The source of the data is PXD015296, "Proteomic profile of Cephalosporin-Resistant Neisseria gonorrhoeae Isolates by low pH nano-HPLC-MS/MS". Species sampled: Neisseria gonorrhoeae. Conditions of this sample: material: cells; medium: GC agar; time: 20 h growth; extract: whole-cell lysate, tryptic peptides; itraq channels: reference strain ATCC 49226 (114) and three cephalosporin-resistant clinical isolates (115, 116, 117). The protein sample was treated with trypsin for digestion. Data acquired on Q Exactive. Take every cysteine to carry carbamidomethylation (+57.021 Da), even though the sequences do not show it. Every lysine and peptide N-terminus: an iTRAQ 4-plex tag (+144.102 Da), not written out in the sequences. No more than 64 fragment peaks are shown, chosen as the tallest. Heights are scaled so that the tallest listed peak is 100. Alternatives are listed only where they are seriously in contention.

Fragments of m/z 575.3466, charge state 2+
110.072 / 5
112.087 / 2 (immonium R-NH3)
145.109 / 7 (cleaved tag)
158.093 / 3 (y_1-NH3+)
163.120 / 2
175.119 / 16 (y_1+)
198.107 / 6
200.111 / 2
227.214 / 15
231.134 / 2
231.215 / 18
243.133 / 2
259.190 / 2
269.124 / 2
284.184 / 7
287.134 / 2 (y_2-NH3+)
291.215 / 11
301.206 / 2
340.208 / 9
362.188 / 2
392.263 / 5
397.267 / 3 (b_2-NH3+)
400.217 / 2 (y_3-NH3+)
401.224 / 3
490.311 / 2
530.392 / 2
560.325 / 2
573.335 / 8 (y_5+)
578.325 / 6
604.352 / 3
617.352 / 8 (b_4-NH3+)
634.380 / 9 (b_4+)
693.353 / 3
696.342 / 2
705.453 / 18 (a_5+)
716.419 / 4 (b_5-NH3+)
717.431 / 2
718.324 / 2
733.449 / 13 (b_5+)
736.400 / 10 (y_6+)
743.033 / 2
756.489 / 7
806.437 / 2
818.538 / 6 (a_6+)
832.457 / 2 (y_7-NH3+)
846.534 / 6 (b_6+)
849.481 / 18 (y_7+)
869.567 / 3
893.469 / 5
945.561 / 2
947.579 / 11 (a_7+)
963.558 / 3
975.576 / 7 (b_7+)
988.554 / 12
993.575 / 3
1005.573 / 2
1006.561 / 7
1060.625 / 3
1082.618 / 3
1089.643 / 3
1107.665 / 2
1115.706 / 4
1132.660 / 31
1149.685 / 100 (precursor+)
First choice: RIYGVLER
Confidence in the match: very high, 99%
Competing matches: nothing close
Modified residues: only the fixed ones | Molecular formula: C49[13C]3H88N15[15N]O13 | Calculated monoisotopic mass: 1148.6788 Da | Error: -0.1 ppm | Intensity explained: 55% | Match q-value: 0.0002 | Source protein: Small ribosomal subunit protein uS4 (rpsD, Q5F5V1) | Residues: 63-70 | Taxon: Neisseria gonorrhoeae | Observed mass: 1148.679 Da